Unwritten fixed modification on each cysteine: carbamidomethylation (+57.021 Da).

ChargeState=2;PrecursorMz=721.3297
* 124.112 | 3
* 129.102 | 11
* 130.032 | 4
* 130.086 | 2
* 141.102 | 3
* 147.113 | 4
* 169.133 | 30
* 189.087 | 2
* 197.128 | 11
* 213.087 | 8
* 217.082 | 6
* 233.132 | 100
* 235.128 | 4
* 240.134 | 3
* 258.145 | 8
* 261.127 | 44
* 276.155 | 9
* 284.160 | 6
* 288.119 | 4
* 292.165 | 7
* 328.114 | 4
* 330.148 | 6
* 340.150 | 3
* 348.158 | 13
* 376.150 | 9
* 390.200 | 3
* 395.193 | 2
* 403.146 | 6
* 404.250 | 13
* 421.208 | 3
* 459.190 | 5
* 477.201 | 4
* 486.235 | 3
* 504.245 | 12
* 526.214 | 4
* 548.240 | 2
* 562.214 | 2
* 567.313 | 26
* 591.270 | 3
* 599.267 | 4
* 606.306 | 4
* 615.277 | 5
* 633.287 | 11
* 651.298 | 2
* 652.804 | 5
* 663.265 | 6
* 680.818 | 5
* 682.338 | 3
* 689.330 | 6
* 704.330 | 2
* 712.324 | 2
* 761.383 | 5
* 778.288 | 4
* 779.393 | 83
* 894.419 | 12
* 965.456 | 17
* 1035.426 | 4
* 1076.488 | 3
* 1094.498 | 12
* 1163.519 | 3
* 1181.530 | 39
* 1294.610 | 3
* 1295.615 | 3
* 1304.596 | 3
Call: M(ox)LSEADPDYKEK (almost certain)
Chemical formula: C61H96N14O24S; Theoretical neutral mass: 1440.6443 Da; Error: +0.4 ppm; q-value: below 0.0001; Measured neutral mass: 1440.645 Da; Order not fixed by the main ion series: none
Assignments: 129.102 is y1-H2O, 130.086 is y1-NH3, 147.113 is y1, 189.087 is int SE-CO, 197.128 is b2-CH4SO, 213.087 is int DP, 217.082 is int SE, 233.132 is a2, 258.145 is y2-H2O, 261.127 is b2, 276.155 is y2, 284.160 is b3-CH4SO, 288.119 is int SEA, 292.165 is int YK, 328.114 is int DPD, 330.148 is b3-H2O, 348.158 is b3, 376.150 is int PDY, 390.200 is y6++, 403.146 is int SEAD, 404.250 is y3, 421.208 is int YKE, 459.190 is b4-H2O, 477.201 is b4, 504.245 is int PDYK, 548.240 is b5, 567.313 is y4, 591.270 is y10++, 599.267 is b6-CH4SO, 633.287 is int PDYKE, 663.265 is b6, 682.338 is y5, 689.330 is parent-CH4SO++, 712.324 is parent-H2O++, 761.383 is y6-H2O, 779.393 is y6, 894.419 is y7, 965.456 is y8, 1076.488 is y9-H2O, 1094.498 is y9, 1163.519 is y10-H2O, 1181.530 is y10, 1294.610 is y11, 1295.615 is y11 isotope

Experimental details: In terms of species, the sample is from Prevotella intermedia ATCC 25611 = DSM 20706. Peptides were generated by digestion with trypsin. Instrument of acquisition: Orbitrap Fusion Lumos.